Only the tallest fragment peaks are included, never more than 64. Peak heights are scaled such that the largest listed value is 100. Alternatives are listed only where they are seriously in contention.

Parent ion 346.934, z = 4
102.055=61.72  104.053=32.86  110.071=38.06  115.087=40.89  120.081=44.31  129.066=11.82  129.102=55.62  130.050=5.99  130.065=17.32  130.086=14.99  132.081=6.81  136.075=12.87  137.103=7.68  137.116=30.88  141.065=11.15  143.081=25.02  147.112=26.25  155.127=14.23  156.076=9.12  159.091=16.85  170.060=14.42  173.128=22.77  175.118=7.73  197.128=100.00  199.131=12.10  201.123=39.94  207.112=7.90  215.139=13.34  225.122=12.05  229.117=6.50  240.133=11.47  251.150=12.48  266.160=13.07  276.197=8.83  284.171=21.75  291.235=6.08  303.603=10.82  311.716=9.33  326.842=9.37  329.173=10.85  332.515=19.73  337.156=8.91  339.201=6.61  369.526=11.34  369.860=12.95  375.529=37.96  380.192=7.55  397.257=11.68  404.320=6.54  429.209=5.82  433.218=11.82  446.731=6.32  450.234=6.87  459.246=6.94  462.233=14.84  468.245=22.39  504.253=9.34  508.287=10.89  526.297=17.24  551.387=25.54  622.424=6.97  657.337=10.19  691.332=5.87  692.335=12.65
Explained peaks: 147.112 [y1 +K], 284.171 [y2 +H], 397.257 [y3 +L], 199.131 [y3^2], 526.297 [y4 +E], 657.337 [y5 +M], 329.173 [y5^2], 129.102 [y1-H2O], 130.086 [y1-NH3], 266.160 [y2-H2O], 508.287 [y4-H2O], 225.122 [b2-H2O], 102.055 [a1], 215.139 [a2], 380.192 [int(ELH)], 104.053 [Imm-M], 110.071 [Imm-H]
Matches:
* ELEEKVMELHK: very high
Mods: none | Matched intensity: 33% | Cleavages seen: 5 of 10 | From protein: Protein 4.1 (EPB41, P11171) | Protein positions: 362-372 | Stretches of unproven order: E1-V6

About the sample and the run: The sample material stems from Homo sapiens. Experimental condition: material: prostate tissue (FFPE radical prostatectomy); extract: whole cell protein extract, SAX fractionated; method: Super-SILAC spike-in reference, Q Exactive. Proteins were proteolysed with trypsin. Fragmentation was carried out by HCD.